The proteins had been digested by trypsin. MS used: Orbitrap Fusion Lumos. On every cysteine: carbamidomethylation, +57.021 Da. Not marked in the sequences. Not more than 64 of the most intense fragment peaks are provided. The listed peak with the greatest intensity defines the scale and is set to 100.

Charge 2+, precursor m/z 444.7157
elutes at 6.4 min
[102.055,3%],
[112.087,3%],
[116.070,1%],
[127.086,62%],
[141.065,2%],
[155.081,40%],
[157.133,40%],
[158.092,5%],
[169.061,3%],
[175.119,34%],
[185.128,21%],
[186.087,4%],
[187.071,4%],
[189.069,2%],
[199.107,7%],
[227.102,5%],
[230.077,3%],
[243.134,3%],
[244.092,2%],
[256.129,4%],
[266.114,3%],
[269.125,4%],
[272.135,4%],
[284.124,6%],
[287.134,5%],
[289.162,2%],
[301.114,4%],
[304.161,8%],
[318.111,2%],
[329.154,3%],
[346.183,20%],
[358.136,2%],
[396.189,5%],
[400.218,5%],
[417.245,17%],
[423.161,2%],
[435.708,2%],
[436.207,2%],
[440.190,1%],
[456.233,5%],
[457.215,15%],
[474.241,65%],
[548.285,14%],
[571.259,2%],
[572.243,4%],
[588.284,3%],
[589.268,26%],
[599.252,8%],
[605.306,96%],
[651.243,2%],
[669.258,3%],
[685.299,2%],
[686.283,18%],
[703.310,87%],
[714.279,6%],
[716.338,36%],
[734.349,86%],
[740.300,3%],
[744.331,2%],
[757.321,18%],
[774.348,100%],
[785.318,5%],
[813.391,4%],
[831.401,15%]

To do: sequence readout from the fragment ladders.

Precursor m/z 444.7157, charge 2+, neutral mass 887.417 Da.

Reading the y ions from the C-terminus, with water plus a proton (19.018) as the start:
y1 175.119: +156.101 = R
y2 304.161: +129.042 = E
y3 417.245: +113.084 = L/I
y4 548.285: +131.040 = M
y5 605.306: +57.021 = G
y6 734.349: +129.043 = E
y7 831.401: +97.052 = P
MH+ minus the last y ion: 57.02 = G

b-ion ladder, read starting at the N-terminus, from a single proton (1.007):
b2 155.081: +154.074 = a gap (could be G + P, in either order)
b3 284.124: +129.043 = E

The spectrum is assigned to GPEGMLER, calculated mass 887.417 Da. The steps do not tell L from I, so the letters chosen there are not shown by the ladders.

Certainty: confident
Identified fragments: 605.306 (y5); 734.349 (y6); 127.086 (a2); 155.081 (b2); 716.338 (y6-H2O); 175.119 (y1); 417.245 (y3); 831.401 (y7); 548.285 (y4); 304.161 (y2); 199.107 (PE-CO internal); 284.124 (b3); 287.134 (y2-NH3); 400.218 (y3-NH3); 227.102 (PE internal); 158.092 (y1-NH3); 187.071 (EG internal); 256.129 (a3); 813.391 (y7-H2O); 102.055 (immonium E); 243.134 (LE internal); 266.114 (b3-H2O); 588.284 (y5-NH3); 169.061 (EG-H2O internal); 112.087 (immonium R-NH3); 318.111 (EGM internal); 436.207 (prec-H2O(2+) iso1); 189.069 (GM internal); 435.708 (prec-H2O(2+))